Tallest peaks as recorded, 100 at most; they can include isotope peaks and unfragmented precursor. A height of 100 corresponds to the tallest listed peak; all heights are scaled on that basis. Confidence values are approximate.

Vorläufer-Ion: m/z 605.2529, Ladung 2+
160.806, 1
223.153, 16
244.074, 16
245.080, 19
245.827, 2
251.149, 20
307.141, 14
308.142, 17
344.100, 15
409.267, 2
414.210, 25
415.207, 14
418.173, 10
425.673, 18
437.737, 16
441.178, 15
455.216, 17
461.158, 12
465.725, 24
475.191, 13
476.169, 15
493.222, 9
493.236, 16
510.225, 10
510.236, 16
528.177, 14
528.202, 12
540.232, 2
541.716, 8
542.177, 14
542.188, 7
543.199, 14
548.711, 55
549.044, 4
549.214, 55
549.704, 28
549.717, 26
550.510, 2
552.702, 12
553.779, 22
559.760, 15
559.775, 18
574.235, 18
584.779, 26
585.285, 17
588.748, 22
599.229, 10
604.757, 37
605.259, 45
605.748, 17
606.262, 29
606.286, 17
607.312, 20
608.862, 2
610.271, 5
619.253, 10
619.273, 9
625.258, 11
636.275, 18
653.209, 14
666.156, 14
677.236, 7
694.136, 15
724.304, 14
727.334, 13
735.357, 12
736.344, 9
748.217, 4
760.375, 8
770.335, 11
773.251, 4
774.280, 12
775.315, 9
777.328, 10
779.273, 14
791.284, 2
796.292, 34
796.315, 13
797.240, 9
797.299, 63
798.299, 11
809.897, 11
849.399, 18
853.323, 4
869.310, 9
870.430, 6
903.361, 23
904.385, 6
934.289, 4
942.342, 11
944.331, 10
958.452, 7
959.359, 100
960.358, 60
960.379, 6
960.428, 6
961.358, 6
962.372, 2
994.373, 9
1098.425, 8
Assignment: IHYC(+57.02)SGGQC(+57.02)K (0.99)
Monoisotopic mass: 1208.5067 Da; Error: -12.7 ppm; Explained intensity: 36%; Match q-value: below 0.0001; Order not fixed by the main ion series: S5-G7, C9-K10
Explained peaks: y(2) 307.141 | y(6) 636.275 | y(7) 796.315 | y(8) 959.359 | y(9)++ 548.711 | b(2) 251.149 | b(3) 414.210 | b(4) 574.235 | b(7) 775.315 | b(8) 903.361 | y(3)-NH3 418.173 | y(4)-NH3 475.191 | y(6)-NH3 619.253 | y(7)-NH3 779.273 | y(8)-NH3 942.342 | a(2) 223.153 | p++ 605.259 | internal HYC(+57.02) 461.158 | y(9)++ 13C 549.214 | y(9)++ 13C2 549.717 | y(8) 13C 960.358 | y(8) 13C2 961.358

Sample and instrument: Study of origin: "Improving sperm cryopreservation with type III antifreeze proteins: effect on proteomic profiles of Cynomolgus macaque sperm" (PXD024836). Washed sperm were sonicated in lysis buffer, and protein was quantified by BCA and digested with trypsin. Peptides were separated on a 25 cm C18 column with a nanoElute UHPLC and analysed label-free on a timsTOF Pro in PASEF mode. The sample: organism: Macaca fascicularis; material: sperm. The proteins had been digested by trypsin. Analysis was carried out on timsTOF Pro.